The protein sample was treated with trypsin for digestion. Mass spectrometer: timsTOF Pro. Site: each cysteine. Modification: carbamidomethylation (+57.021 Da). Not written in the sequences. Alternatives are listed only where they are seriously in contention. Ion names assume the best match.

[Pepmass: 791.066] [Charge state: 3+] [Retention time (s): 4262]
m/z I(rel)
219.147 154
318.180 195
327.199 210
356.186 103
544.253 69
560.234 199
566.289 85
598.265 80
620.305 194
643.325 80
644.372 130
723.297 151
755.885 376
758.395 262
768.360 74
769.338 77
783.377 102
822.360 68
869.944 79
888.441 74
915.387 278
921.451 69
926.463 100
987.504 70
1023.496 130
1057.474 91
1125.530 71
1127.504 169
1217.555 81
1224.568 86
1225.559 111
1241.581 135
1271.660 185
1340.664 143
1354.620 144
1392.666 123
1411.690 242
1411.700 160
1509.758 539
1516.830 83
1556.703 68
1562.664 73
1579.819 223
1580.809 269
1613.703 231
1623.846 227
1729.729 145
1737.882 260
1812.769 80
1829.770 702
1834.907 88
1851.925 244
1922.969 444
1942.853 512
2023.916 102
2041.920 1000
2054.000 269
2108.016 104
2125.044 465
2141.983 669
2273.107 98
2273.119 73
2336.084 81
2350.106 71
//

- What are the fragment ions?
  y5 620.305, y10 1241.581, y11 1340.664, y12 1411.700, y13^2 755.885, y14 1623.846, y15 1737.882, y16 1851.925, y16^2 926.463, y17 1922.969, y18 2054.000, y19 2125.044, b3 318.180, y10-NH3 1224.568, y16-NH3 1834.907, y19-NH3 2108.016, b18-NH3 2023.916, a2 219.147

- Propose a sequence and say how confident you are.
  VFAMANNLVAVQNEHICEAIK
Confidence: 99%
Alternatives: nothing close
Probably mixed in: NLVVITDGDSHDDVEDAADVLR (3+, m/z 790.04): b3 327.199, y6 644.372, y8 888.441, y9 987.504, y11 1217.555, y12 1354.620, y15 1613.703, y17 1829.770, y18 1942.853, y19 2041.920